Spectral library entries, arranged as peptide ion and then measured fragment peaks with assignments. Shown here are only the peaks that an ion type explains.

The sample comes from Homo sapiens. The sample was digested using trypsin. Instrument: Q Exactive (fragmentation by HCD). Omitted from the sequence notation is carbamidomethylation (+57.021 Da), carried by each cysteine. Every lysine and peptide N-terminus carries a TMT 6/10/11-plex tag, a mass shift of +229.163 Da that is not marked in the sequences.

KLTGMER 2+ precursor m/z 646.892
112.087 | 0.05 imm. R-NH3
158.093 | 0.05 y1-NH3
175.119 | 0.75 y1
230.170 | 0.35 cleaved tag
304.162 | 0.05 y2
429.795 | 0.09 b4^2
492.224 | 0.09 y4
495.315 | 0.11 b5^2
559.434 | 0.07 a1
559.837 | 0.24 b6^2
587.430 | 0.21 b1
593.272 | 0.08 y5
637.888 | 0.26 precursor-H2O^2
638.380 | 1.00 precursor-NH3^2
700.515 | 0.04 b2
706.356 | 0.14 y6
801.562 | 0.05 b3
858.584 | 0.07 b4
961.630 | 0.09 a5
989.624 | 0.15 b5
1090.669 | 0.11 a6
1118.663 | 0.13 b6
Est. probability: 99%

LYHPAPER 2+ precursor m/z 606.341
110.071 | 0.17 imm. H
158.092 | 0.08 y1-NH3
169.097 | 0.07 internal-PA
175.119 | 0.67 y1
199.108 | 0.11 internal-PE-CO
227.102 | 0.20 internal-PE
230.170 | 1.00 cleaved tag
235.119 | 0.06 internal-HP
301.129 | 0.08 internal-YH
306.156 | 0.09 internal-HPA
315.259 | 0.32 a1
343.254 | 0.65 b1
384.188 | 0.66 y3-NH3
401.214 | 0.17 y3
406.236 | 0.15 b5^2
472.251 | 0.07 y4
478.323 | 0.20 a2
506.318 | 0.84 b2
552.277 | 0.24 y5-NH3
569.304 | 0.95 y5
615.382 | 0.43 a3
643.377 | 0.76 b3
706.363 | 0.35 y6
740.430 | 0.11 b4
783.471 | 0.11 a5
811.467 | 0.28 b5
869.426 | 0.58 y7
Est. probability: 99%

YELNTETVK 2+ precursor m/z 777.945
136.075 | 0.09 imm. Y
230.170 | 1.00 cleaved tag
332.146 | 0.04 internal-TET
365.240 | 0.19 a1
376.277 | 0.52 y1
393.235 | 0.31 b1
475.345 | 0.17 y2
494.283 | 0.20 a2
522.278 | 0.65 b2
576.394 | 0.29 y3
607.368 | 0.11 a3
635.363 | 0.30 b3
705.437 | 0.13 y4
721.411 | 0.08 a4
749.406 | 0.22 b4
768.938 | 0.15 precursor-H2O^2
769.429 | 0.10 precursor-NH3^2
806.484 | 0.15 y5
822.456 | 0.06 a5
850.454 | 0.13 b5
903.499 | 0.04 y6-NH3
920.528 | 0.21 y6
951.503 | 0.10 a6
979.497 | 0.28 b6
1033.613 | 0.16 y7
1052.552 | 0.08 a7
1062.536 | 0.10 b7-H2O
1080.544 | 0.17 b7
1161.603 | 0.06 b8-H2O
1162.656 | 0.11 y8
1179.612 | 0.10 b8
Est. probability: 99%

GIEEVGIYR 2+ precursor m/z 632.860
102.055 | 0.03 imm. E
112.087 | 0.04 imm. R-NH3
136.076 | 0.37 imm. Y
158.093 | 0.12 y1-NH3
175.119 | 0.57 y1
230.171 | 0.35 cleaved tag
259.093 | 0.03 internal-EE
259.197 | 0.03 a1
287.192 | 0.16 b1
321.156 | 0.32 y2-NH3
338.183 | 0.09 y2
372.282 | 0.11 a2
400.277 | 0.11 b2
491.262 | 0.04 y4-NH3
501.325 | 0.05 a3
508.288 | 0.09 y4
529.320 | 0.22 b3
607.357 | 0.31 y5
623.855 | 0.08 precursor-H2O^2
630.368 | 0.14 a4
658.363 | 0.55 b4
729.437 | 0.06 a5
736.400 | 0.17 y6
757.431 | 0.19 b5
814.453 | 1.00 b6
865.443 | 0.13 y7
899.542 | 0.13 a7
927.537 | 0.28 b7
978.526 | 0.07 y8
1062.605 | 0.03 a8
1090.598 | 0.04 b8
Est. probability: 99%